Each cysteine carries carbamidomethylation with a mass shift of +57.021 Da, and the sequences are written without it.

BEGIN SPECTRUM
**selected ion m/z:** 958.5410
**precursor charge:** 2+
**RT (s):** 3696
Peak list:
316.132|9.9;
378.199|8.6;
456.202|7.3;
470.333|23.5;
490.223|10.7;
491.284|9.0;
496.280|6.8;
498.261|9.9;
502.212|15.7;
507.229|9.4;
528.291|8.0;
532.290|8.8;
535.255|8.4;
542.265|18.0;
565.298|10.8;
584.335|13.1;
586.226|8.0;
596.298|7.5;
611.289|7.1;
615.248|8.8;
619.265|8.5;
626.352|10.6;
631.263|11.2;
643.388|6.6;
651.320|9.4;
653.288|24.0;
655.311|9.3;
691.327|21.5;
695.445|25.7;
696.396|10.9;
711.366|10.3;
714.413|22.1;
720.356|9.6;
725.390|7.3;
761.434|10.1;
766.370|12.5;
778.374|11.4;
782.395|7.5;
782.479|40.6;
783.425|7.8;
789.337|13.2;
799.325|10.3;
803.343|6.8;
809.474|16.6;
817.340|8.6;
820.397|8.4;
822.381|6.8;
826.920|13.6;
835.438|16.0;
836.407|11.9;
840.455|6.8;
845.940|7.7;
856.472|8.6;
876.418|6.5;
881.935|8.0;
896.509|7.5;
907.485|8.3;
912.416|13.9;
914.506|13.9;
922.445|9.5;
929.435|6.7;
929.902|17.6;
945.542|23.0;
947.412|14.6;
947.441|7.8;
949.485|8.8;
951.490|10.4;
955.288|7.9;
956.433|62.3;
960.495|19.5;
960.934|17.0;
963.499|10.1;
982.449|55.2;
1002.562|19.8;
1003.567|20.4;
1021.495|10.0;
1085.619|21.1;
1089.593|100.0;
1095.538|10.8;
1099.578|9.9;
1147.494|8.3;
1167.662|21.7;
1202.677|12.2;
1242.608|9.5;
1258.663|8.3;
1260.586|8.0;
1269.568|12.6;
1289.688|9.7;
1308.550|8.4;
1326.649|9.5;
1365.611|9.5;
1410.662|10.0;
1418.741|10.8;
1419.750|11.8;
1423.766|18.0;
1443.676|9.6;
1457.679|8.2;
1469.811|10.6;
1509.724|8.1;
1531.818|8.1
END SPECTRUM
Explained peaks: 470.333 = y4, 695.445 = y6 +PQ, 782.479 = y7 +S, 945.542 = y8 +Y, 1002.562 = y9 +G, 1089.593 = y10 +S, 1202.677 = y11 +I, 1289.688 = y12 +S, 1418.741 = y13 +E, 1531.818 = y14 +L, 714.413 = b7, 914.506 = b9 +IS, 696.396 = b7-H2O, 809.474 = b8-H2O, 896.509 = b9-H2O, 1003.567 = y9 isotope, 1419.750 = y13 isotope
Likeliest peptide: LLSALESISGYSPQPLLK
How sure: 0.99
Chemical formula: C88H146N20O27
Precursor mass error: +0.4 ppm
Bonds covered: 10 of 17
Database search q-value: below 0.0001
Measured neutral mass: 1915.067 Da
Stretches of unproven order: L1-A4, P13-Q14, P15-K18

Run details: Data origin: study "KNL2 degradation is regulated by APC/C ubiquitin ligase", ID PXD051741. Organism(s): Arabidopsis thaliana. The sample: extract: IgG bead affinity purification, in-gel tryptic digest. Proteolytic enzyme: trypsin. The mass spectrometer used for acquisition was maXis.